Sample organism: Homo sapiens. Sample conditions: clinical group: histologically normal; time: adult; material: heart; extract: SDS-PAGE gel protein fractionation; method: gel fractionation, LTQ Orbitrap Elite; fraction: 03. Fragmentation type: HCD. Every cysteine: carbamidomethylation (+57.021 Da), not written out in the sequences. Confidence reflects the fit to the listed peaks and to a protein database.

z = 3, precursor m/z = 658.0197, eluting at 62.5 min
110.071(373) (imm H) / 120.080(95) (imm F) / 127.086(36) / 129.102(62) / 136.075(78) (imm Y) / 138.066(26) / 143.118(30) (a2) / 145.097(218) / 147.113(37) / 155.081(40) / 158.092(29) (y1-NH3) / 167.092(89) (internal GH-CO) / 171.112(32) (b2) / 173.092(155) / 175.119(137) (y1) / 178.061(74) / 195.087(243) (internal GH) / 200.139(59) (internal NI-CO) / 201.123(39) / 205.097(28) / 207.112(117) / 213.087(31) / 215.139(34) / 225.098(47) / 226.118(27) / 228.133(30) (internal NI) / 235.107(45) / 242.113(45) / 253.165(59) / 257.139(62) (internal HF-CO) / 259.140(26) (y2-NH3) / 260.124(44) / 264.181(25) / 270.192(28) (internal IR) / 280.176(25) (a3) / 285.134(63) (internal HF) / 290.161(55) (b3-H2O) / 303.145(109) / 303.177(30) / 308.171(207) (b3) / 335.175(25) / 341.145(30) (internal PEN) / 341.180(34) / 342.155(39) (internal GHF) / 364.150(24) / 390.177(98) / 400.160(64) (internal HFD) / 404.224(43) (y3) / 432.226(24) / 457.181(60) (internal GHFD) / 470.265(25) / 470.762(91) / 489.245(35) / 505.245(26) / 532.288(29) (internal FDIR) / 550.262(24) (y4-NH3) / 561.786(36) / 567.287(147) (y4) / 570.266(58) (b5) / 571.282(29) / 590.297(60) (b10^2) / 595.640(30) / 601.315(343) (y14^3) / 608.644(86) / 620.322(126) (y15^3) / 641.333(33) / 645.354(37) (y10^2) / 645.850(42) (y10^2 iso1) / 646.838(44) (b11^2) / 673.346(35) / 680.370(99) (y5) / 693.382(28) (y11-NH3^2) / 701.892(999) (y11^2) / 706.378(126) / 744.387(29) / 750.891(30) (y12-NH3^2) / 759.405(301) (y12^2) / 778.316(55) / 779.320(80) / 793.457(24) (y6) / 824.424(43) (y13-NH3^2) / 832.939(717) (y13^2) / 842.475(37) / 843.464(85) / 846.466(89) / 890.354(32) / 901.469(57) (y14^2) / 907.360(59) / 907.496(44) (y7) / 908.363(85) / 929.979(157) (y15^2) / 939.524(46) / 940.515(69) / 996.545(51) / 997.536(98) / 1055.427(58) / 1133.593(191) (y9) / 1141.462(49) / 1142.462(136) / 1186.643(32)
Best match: IGHFDIRPENIIYQTR
Conf.: 99%
Chemical formula: C89H138N26O25 | Intensity explained: 63% | Cleavages seen: 13 of 15 | Organism: Homo sapiens | Observed mass: 1971.037 Da | Residues whose order the peaks leave open: P8-E9, Q14-T15